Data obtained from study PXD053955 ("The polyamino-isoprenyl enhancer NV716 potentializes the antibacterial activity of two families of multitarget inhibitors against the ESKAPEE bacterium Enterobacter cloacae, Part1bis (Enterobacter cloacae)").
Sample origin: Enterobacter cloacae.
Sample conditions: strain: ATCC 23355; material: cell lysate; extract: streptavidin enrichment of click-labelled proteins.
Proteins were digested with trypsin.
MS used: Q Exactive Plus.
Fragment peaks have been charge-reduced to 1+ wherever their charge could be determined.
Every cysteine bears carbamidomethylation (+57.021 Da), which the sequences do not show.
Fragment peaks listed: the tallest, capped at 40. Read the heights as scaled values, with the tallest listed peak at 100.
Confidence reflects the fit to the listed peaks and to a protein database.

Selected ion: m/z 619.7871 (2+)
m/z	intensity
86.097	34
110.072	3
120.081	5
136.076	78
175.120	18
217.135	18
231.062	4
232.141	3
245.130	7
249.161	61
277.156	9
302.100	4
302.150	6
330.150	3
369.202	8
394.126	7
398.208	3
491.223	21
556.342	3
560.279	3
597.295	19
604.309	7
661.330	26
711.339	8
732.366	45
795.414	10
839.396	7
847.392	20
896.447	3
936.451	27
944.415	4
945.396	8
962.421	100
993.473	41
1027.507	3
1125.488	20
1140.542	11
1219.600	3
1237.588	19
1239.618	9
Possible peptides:
1) LYN[+0.9840]DAGISNDR, 99%
Modified residues: deamidation on N3 | Formula: C51H79N15O21 | Monoisotopic mass: 1237.5575 Da | Intensity explained: 68% | Backbone bonds with an ion: 8 of 10 | Observed mass: 1237.560 Da | Residues the ladder does not order: S8-D10
Marked peaks: 175.120: y1; 491.223: y4; 604.309: y5; 661.330: y6; 732.366: y7; 847.392: y8; 962.421: y9; 1125.488: y10; 277.156: b2; 944.415: y9-H2O; 945.396: y9-NH3; 249.161: a2; 231.062: int N[+0.9840]D; 302.100: int N[+0.9840]DA; 394.126: int YN[+0.9840]D; 86.097: Imm-L/I; 136.076: Imm-Y